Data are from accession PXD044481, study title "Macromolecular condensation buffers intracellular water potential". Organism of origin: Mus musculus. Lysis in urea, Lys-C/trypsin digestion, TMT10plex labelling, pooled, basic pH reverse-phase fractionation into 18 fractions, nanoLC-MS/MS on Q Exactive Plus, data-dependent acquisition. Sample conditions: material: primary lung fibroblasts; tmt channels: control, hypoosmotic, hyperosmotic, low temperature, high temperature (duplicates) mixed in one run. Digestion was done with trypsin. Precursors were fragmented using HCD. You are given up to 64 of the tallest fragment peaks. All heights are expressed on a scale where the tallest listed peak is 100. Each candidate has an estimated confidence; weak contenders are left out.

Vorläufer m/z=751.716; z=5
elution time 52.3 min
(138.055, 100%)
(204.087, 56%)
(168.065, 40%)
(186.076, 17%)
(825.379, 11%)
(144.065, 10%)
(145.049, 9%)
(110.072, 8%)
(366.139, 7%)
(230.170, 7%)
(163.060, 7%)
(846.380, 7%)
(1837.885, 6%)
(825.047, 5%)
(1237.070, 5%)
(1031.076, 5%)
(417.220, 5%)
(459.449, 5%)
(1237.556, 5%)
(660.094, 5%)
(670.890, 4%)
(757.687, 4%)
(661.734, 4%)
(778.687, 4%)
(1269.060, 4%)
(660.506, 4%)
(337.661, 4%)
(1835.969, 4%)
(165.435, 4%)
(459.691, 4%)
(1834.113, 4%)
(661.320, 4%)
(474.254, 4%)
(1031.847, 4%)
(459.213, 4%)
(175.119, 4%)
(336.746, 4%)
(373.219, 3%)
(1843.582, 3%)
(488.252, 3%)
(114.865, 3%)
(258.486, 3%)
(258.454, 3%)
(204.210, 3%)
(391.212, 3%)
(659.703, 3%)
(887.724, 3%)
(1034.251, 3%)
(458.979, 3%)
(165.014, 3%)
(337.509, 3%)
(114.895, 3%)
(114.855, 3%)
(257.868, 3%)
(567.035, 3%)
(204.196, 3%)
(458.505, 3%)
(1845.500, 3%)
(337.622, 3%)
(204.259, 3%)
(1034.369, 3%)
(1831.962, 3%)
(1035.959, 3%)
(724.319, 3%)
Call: [TMT6plex]-RHEEGHM[Oxidation]LN[Glycan:HexNAc3Hex5]C[Carbamidomethyl]TC[Carbamidomethyl]FGQGR at M+1 - highly likely, 90%
PTMs: a TMT 6/10/11-plex tag on the N-terminus, oxidation on M7, an N-glycan of composition HexNAc3Hex5 on N9, carbamidomethylation on C10 and carbamidomethylation on C12 | Intensity explained: 59% | Bonds covered: 5 of 16 | Protein: Fibronectin (Fn1, P11276)
Assignments: imm. H 110.072, ox HexNAc fragment 138.055, ox HexNAc fragment 144.065, ox HexNAc-2H2O 168.065, y1 175.119, ox HexNAc-H2O 186.076, ox HexNAc 204.087, whole tag 230.170, ox HexHexNAc 366.139, b4^2 391.212, y4 417.220, b6^2 488.252, y6 724.319, Y0^3 778.687, Y1^3 846.380, Y1^2 1269.060